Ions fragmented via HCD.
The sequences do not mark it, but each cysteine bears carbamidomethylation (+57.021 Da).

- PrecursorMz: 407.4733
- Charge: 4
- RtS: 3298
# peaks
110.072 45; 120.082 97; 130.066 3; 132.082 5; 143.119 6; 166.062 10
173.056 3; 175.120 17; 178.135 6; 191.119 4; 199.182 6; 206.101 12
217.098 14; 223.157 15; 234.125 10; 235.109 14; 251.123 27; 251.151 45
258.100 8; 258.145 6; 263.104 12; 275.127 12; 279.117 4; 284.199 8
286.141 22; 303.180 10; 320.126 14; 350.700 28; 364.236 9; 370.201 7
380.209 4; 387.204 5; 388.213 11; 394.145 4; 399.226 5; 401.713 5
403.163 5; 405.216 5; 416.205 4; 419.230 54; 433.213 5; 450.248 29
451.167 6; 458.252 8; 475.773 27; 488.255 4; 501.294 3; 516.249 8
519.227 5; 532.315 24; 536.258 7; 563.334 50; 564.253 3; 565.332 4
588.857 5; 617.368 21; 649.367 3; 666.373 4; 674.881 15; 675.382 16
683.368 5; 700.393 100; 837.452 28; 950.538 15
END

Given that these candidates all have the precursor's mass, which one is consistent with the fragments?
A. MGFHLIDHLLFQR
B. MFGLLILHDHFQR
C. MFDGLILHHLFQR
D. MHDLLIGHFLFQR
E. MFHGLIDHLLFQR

Selected: C, MFDGLILHHLFQR.

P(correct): 0.99
Identified fragments: {"Imm-H": 110.072, "Imm-F": 120.082, "internal-DG": 173.056, "y1": 175.120, "internal-LH-CO": 223.157, "internal-FD-CO": 235.109, "a2": 251.123, "internal-LH": 251.151, "internal-FD": 263.104, "internal-HH": 275.127, "b2": 279.117, "internal-GLI": 284.199, "internal-DGL": 286.141, "y2": 303.180, "internal-FDG": 320.126, "y5++": 350.700, "internal-ILH": 364.236, "internal-LHH": 388.213, "b3": 394.145, "internal-DGLI": 399.226, "y6++": 419.230, "internal-FDGL": 433.213, "y3": 450.248, "b4": 451.167, "y7++": 475.773, "internal-ILHH": 501.294, "y8++": 532.315, "a5": 536.258, "y4": 563.334, "b5": 564.253, "y9++": 588.857, "y10++": 617.368, "y11-NH3++": 666.373, "y11++": 674.881, "y11++ isotope": 675.382, "y5-NH3": 683.368, "y5": 700.393, "y6": 837.452, "y7": 950.538}